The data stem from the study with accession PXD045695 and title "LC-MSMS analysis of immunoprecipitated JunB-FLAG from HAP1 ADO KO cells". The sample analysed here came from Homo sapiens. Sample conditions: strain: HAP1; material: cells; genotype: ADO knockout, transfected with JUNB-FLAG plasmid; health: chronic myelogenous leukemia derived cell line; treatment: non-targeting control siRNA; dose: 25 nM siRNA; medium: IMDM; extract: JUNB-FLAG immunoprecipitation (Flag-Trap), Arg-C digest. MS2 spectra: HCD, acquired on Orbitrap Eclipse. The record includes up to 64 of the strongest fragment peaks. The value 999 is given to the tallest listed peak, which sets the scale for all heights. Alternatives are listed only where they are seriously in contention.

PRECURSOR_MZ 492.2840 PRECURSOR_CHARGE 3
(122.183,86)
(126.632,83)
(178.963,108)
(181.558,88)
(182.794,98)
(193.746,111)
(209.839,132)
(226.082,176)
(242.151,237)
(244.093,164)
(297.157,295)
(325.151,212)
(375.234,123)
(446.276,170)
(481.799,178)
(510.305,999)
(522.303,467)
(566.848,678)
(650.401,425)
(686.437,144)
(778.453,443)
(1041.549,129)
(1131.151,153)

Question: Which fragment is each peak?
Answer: y9 2+ = 510.31; y10 2+ = 566.85; y4 = 522.30; y6 = 778.45; y5 = 650.40; int(LQ) = 242.15; b3-H2O = 325.15; y8 2+ = 481.80; b2-H2O = 226.08; y7 2+ = 446.28; b2 = 244.09; y3 = 375.23

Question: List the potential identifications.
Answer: ENVLGALQKFSLR
Conf.: almost certain, 99%

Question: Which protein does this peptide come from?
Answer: LisH domain-containing protein ARMC9 (ARMC9, Q7Z3E5), residues 433 to 445.

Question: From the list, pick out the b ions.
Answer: b2.

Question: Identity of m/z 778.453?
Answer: m/z: 778.453 | Ion: y6 | Description: the last 6 residues (QKFSLR), charge 1+

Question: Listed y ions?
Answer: y3, y4, y5, y6, y7, y8, y9 and y10.